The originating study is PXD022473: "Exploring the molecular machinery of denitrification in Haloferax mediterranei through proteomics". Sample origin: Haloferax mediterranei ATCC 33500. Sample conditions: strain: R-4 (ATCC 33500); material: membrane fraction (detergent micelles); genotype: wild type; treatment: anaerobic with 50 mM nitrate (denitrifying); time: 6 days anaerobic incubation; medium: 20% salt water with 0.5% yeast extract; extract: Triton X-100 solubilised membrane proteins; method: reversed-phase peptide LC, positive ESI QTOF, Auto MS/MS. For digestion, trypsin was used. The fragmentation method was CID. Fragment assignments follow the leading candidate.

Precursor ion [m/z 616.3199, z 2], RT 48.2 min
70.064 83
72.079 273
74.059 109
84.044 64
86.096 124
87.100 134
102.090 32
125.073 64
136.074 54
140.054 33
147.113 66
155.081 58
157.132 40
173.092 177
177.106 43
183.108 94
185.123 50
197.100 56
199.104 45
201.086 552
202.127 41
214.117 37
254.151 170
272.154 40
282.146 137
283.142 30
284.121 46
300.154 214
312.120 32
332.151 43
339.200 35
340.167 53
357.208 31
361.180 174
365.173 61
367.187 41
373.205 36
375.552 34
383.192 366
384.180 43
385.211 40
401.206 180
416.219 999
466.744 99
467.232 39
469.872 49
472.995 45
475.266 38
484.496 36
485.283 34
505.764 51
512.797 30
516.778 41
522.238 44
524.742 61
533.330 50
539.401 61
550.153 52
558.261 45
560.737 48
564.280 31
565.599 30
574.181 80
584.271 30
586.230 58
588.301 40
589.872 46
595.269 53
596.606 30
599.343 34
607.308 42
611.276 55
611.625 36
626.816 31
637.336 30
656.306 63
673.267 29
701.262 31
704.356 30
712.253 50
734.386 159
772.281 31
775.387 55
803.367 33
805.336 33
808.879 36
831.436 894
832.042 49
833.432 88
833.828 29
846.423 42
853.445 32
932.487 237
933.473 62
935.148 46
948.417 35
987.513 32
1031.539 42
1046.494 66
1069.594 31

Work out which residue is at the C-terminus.
Arginine (R).

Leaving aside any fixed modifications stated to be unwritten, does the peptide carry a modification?
No modifications to list.

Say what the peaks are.
immonium P = 70.064; immonium V = 72.079; immonium T = 74.059; immonium E-H2O = 84.044; immonium L/I = 86.096; immonium Y = 136.074; a2 = 173.092; b2 = 201.086; b3-H2O = 282.146; b3 = 300.154; y3 = 361.180; a4 = 373.205; b4-H2O = 383.192; b4 = 401.206; y7++ = 416.219; y8++ = 466.744; prec-H2O++ = 607.308; y5 = 637.336; y6 = 734.386; y7 = 831.436; b8-H2O = 853.445; y8 = 932.487; y9 = 1031.539

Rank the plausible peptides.
EAVTPPYIGER [99%]

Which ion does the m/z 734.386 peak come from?
Assignment for m/z 734.386: y6, i.e. the last 6 residues (PYIGER), charge 1+.

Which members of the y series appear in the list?
y3, y5, y6, y7, y8 and y9.

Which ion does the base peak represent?
The ion y7++ accounts for m/z 416.219: the last 7 residues (PPYIGER), charge 2+.

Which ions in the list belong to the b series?
b2, b3 and b4.